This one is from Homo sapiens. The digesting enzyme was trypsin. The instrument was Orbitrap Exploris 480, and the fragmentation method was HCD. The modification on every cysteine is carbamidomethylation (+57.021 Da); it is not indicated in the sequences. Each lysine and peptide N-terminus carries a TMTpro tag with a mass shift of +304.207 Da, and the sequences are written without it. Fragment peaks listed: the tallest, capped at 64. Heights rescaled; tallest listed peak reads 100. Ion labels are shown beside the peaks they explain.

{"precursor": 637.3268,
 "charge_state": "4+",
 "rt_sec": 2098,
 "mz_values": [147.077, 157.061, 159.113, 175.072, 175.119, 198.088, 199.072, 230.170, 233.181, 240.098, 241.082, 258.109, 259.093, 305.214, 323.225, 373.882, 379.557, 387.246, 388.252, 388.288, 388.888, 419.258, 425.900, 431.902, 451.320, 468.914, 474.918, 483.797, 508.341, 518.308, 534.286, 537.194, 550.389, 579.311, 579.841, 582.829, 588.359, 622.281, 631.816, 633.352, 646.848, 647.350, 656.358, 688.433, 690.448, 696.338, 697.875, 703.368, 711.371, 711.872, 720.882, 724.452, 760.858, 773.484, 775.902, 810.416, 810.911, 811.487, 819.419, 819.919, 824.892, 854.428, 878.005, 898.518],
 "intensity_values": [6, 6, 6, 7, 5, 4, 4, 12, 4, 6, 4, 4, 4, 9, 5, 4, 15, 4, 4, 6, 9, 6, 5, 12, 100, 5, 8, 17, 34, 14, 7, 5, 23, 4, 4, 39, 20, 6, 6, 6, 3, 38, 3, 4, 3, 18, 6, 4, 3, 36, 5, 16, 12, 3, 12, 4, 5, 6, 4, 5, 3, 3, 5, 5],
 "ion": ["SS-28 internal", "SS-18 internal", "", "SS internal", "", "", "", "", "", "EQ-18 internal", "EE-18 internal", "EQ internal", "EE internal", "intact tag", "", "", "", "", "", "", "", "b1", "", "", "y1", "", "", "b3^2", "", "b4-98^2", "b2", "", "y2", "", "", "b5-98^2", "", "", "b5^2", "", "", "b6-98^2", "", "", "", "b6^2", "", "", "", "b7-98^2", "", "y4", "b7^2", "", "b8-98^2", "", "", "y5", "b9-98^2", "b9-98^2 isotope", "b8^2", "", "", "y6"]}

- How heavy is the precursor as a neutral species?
  That works out to 2545.278 Da: (m/z − 1.00728) × 4.

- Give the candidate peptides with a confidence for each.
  {"NDKS(ph)EEEQSSSSVK": "99%"}

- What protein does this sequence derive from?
  Heterogeneous nuclear ribonucleoproteins C1/C2 (HNRNPC, P07910), residues 230 to 243.